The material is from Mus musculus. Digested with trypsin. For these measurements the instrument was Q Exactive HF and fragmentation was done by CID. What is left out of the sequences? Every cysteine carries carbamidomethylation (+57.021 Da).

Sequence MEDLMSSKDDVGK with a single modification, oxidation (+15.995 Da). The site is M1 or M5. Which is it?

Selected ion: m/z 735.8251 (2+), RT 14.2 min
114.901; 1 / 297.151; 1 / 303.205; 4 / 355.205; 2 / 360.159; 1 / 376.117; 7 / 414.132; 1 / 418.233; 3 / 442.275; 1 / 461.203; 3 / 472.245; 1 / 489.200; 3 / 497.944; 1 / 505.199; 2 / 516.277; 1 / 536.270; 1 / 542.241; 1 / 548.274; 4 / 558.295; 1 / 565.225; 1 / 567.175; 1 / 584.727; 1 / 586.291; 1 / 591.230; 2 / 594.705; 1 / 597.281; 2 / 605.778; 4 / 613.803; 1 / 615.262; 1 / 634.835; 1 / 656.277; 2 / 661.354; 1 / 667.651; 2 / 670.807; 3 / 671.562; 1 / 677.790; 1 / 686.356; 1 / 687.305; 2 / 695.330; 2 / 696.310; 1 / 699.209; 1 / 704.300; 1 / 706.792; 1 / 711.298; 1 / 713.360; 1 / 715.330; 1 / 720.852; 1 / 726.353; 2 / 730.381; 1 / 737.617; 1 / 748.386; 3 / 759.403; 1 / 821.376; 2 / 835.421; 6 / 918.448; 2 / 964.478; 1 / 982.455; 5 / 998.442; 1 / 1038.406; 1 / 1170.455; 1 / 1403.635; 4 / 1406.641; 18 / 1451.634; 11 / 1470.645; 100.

With the modification at M5, the peptide reads MEDLM[Oxidation]SSKDDVGK. A fit to b3 at 376.117, y11++ at 605.778 and y9 at 982.455 is obtained with M5 and not with M1.

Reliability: 99%
Peak annotations: 303.205 y3; 418.233 y4; 661.354 y6; 748.386 y7; 835.421 y8; 982.455 y9; 548.274 y10++; 605.778 y11++; 376.117 b3; 489.200 b4; 584.727 b10++; 730.381 y7-H2O; 516.277 y10-CH4SO++; 597.281 y11-NH3++; 1470.645 parent